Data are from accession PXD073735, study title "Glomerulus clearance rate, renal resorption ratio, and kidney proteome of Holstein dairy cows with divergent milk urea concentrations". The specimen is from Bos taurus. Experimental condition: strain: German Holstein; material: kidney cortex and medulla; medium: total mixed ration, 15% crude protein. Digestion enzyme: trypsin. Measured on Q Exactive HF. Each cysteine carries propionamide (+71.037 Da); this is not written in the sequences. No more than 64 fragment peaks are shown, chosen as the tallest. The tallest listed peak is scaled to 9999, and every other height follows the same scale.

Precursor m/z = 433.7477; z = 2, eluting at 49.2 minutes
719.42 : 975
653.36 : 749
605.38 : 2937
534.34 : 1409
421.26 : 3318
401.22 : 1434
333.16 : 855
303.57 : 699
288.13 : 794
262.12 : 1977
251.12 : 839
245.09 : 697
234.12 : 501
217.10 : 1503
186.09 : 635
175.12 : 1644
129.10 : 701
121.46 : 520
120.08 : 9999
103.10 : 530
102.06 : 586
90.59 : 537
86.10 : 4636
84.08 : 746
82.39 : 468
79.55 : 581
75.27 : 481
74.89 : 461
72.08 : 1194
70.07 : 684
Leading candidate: FNALFVR (confident)
Modifications: none | Molecular formula: C42H63N11O9 | Theoretical neutral mass: 865.4810 Da | Explained intensity: 70% | Bonds covered: 5 of 6 | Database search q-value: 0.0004 | From protein: Cytoplasmic dynein 1 heavy chain 1 (DYNC1H1, E1BDX8) | Residues: 587-593 | Residues the ladder does not order: F5-V6
Fragment annotation:
175.12 y1
421.26 y3
534.34 y4
605.38 y5
719.42 y6
262.12 b2
333.16 b3
245.09 b2-NH3
234.12 a2
72.08 immonium V
86.10 immonium L/I
120.08 immonium F